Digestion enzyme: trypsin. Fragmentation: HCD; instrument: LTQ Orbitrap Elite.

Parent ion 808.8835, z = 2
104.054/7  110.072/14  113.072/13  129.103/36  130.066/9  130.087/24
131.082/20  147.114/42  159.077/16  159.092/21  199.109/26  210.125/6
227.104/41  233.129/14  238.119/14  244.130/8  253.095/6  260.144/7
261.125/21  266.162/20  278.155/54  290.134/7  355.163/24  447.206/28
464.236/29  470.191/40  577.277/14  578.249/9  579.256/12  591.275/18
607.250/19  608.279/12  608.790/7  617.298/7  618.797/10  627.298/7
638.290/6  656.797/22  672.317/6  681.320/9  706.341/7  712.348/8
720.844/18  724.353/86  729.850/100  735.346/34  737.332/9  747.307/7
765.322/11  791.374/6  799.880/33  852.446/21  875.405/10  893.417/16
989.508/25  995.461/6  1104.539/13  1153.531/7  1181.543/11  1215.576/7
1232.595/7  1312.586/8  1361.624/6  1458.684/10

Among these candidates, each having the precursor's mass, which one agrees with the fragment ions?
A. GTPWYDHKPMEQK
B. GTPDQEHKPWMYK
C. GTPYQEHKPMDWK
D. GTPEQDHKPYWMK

(D)

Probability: 0.99
Annotated peaks: 104.054 = imm(M) | 110.072 = imm(H) | 129.103 = y1-H2O | 130.087 = y1-NH3 | 131.082 = a2 | 147.114 = y1 | 159.077 = b2 | 159.092 = imm(W) | 199.109 = TP internal | 227.104 = PE internal | 238.119 = b3-H2O | 253.095 = DH internal | 260.144 = y2-H2O | 261.125 = y2-NH3 | 266.162 = HK internal | 278.155 = y2 | 355.163 = PEQ internal | 447.206 = b8(2+) | 464.236 = y3 | 470.191 = PEQD internal | 577.277 = b10(2+) | 578.249 = PYWM internal | 607.250 = PEQDH internal | 608.279 = y9-NH3(2+) | 627.298 = y4 | 672.317 = y10-H2O(2+) | 681.320 = y10(2+) | 720.844 = y11-H2O(2+) | 724.353 = y5 | 729.850 = y11(2+) | 735.346 = PEQDHK internal | 747.307 = b7-H2O | 765.322 = b7 | 799.880 = precursor-H2O(2+) | 852.446 = y6 | 875.405 = b8-H2O | 893.417 = b8 | 989.508 = y7 | 1104.539 = y8 | 1153.531 = b10 | 1215.576 = y9-NH3 | 1232.595 = y9 | 1361.624 = y10 | 1458.684 = y11